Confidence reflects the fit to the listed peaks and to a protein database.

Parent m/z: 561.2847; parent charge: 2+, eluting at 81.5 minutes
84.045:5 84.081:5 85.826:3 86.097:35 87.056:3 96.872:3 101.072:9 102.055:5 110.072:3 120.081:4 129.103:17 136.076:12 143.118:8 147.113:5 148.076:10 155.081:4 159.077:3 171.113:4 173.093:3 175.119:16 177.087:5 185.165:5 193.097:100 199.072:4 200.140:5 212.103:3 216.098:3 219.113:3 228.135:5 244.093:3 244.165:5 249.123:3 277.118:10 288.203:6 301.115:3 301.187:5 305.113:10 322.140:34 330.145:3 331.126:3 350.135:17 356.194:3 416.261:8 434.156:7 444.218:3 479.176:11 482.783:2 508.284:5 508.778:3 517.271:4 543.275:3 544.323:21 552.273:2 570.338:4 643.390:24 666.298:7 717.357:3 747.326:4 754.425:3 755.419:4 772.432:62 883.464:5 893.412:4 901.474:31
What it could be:
1. (cam)-YEEVQQLR - 80%
2. something else - 20%
Precursor neutral mass: 1120.555 Da
Assignments:
- 193.097: a1+
- 772.432: y6+
- 86.097: imm(L/I)
- 322.140: a2+
- 901.474: y7+
- 643.390: y5+
- 544.323: y4+
- 350.135: b2+
- 175.119: y1+
- 136.076: imm(Y)
- 479.176: b3+
- 101.072: imm(Q)
- 416.261: y3+
- 288.203: y2+
- 102.055: imm(E)
- 200.140: VQ-CO internal
- 883.464: y7-H2O+
- 84.045: imm(E-H2O)
- 228.135: VQ internal
- 754.425: y6-H2O+
- 356.194: VQQ internal
- 552.273: precursor-H2O++

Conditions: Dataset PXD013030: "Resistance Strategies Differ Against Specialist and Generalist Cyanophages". Recorded for this sample: organism: Synechococcus; treatment: cyanophage infection. Enzyme: trypsin. For these measurements the instrument was Q Exactive and fragmentation was done by HCD.